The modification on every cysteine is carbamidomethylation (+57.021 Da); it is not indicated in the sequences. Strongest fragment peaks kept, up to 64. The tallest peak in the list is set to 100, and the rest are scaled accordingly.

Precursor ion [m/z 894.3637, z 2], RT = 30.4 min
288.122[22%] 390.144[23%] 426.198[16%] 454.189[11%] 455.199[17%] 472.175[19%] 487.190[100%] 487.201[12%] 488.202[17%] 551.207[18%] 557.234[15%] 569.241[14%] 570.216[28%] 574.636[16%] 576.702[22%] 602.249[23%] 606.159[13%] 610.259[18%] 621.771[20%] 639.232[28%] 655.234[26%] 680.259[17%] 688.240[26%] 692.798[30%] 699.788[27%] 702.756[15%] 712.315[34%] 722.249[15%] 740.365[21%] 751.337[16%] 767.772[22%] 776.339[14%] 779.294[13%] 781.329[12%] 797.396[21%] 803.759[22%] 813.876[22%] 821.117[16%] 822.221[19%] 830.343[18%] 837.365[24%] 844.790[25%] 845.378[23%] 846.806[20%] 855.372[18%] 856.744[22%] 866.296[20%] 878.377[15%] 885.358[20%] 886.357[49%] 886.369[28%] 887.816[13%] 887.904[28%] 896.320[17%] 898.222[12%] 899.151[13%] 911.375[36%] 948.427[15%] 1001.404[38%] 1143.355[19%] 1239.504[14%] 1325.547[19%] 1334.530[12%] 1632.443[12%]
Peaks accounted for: 390.144 is y2; 426.198 is a4; 454.189 is b4; 487.190 is y3; 551.207 is b5-H2O; 610.259 is y9^2+; 699.788 is b12^2+; 781.329 is y12^2+; 830.343 is y13-NH3^2+; 845.378 is parent-H3PO4^2+; 885.358 is parent-H2O^2+; 1001.404 is y7; 1334.530 is y10
Potential peptides:
- [Gln->pyro-Glu]-QDNLDAFNERDPY[Phospho]K (0.90)
PTMs: cyclisation to pyroglutamate on the N-terminus and phosphorylation on Y13 | Molecular formula: C74H107N20O30P | Monoisotopic mass: 1786.7200 Da | Precursor mass error: -4.0 ppm | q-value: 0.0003 | From protein: Striatin-interacting protein 1 (STRIP1, Q5VSL9) | Location: 361-374 | Residues the ladder does not order: Q1-D2, N3-L4, A6-F7, N8-D11, Y13-K14

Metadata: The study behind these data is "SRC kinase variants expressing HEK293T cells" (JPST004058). The biological source of the sample is Homo sapiens. Conditions of this sample: strain: HEK293T; material: cell lysate; extract: TiO2 phosphopeptide enrichment. Protease used: trypsin.